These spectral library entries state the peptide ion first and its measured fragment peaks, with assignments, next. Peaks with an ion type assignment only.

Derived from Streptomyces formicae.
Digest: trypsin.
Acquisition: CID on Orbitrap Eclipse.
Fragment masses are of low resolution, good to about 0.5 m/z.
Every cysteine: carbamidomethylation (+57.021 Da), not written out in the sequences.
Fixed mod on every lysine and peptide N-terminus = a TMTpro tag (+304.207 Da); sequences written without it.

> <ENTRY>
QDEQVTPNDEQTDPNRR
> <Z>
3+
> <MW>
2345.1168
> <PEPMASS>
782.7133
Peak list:
271.7/999 <y4²⁺>;
443.7/97 <y7²⁺>;
508.2/520 <y8²⁺>;
542.3/322 <y4>;
548.4/264 <b2>;
677.3/116 <b3>;
730.3/716 <b10²⁺>;
805.4/100 <b4>;
890.9/111 <y15-H2O²⁺>;
899.9/347 <y15²⁺>;
904.5/198 <b5>;
1005.5/220 <b6>;
1015.5/103 <y8>;
1086.5/272 <b16²⁺>;
1331.6/271 <b9>;
1804.8/519 <b13>;
1805.9/255 <b13 isotope>
Certainty: secure

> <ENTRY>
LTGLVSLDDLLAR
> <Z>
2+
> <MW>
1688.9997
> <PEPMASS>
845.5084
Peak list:
390.3/159 <a1>;
418.3/375 <b1>;
472.3/715 <y4>;
519.3/192 <b2>;
587.4/721 <y5>;
689.4/311 <b4>;
788.5/535 <b5>;
815.5/211 <y7>;
836.4/303 <parent-H2O²⁺>;
902.5/380 <y8>;
1001.5/268 <y9>;
1103.6/741 <b8>;
1171.7/454 <y11>;
1218.6/732 <b9>;
1219.6/185 <b9 isotope>;
1272.7/999 <y12>;
1273.6/192 <y12 isotope>;
1515.8/155 <b12>
Certainty: secure

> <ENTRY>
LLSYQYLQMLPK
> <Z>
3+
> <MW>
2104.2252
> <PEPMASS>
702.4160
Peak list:
451.3/84 <y1>;
536.8/35 <b6²⁺>;
548.4/999 <y2>;
549.4/325 <y2 isotope>;
593.3/105 <b7²⁺>;
657.3/59 <b8²⁺>;
661.5/57 <y3>;
662.4/24 <y3 isotope>;
722.9/370 <b9²⁺>;
779.4/366 <b10²⁺>;
792.5/23 <y4>;
793.4/14 <y4 isotope>;
827.9/30 <b11²⁺>;
1072.7/20 <b6>
Certainty: secure